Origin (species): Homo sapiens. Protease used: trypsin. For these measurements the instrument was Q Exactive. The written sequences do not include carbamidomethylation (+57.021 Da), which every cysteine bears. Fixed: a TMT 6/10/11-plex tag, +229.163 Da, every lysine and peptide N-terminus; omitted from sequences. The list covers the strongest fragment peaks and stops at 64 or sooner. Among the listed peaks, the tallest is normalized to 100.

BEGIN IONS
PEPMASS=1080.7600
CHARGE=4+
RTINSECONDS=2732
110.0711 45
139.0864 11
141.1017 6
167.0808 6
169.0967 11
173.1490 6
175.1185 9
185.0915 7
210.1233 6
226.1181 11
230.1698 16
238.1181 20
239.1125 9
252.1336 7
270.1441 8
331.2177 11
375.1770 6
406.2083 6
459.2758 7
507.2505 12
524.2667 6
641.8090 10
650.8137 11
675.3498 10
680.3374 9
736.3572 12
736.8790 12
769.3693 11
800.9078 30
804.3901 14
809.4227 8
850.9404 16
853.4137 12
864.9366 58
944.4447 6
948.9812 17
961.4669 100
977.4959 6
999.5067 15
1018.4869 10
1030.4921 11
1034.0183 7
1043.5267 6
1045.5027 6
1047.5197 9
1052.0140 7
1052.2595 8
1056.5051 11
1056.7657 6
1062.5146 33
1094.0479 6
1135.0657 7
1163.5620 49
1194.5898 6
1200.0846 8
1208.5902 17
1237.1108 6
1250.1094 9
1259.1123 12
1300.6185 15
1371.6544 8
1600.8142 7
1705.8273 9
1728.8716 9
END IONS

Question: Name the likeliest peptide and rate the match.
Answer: TQSEESRPQSLQQPATSTTETPAS[+79.9663]PAHTTPQTQSTSGR
P(correct): 98%
Alternative assignments: nothing close

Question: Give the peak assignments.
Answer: 110.07 -> Imm-H, 141.10 -> internal-PA-CO, 169.10 -> internal-PA, 175.12 -> y1, 226.12 -> internal-PQ, 230.17 -> cleaved tag, 239.11 -> internal-HT, 252.13 -> internal-PAT-H2O, 270.14 -> internal-PAT, 331.22 -> b1, 459.28 -> b2, 507.25 -> y5, 524.27 -> b7++, 641.81 -> y12-H2O++, 650.81 -> y12++, 675.35 -> b4, 680.34 -> b10++, 736.36 -> y7, 736.88 -> b11++, 769.37 -> y15-H3PO4++, 800.91 -> b12++, 804.39 -> b5, 853.41 -> y17-H3PO4++, 864.94 -> b13++, 944.44 -> y9-NH3, 948.98 -> b15++, 961.47 -> y9, 999.51 -> b16++, 1030.49 -> b7-NH3, 1034.02 -> b17-H2O++, 1047.52 -> b7, 1062.51 -> y10, 1135.07 -> b19-H2O++, 1163.56 -> y11, 1200.08 -> b20-NH3++, 1208.59 -> b20++, 1250.11 -> b21-H2O++, 1259.11 -> b21++, 1300.62 -> y12, 1371.65 -> y13, 1600.81 -> b12, 1705.83 -> y17-H3PO4, 1728.87 -> b13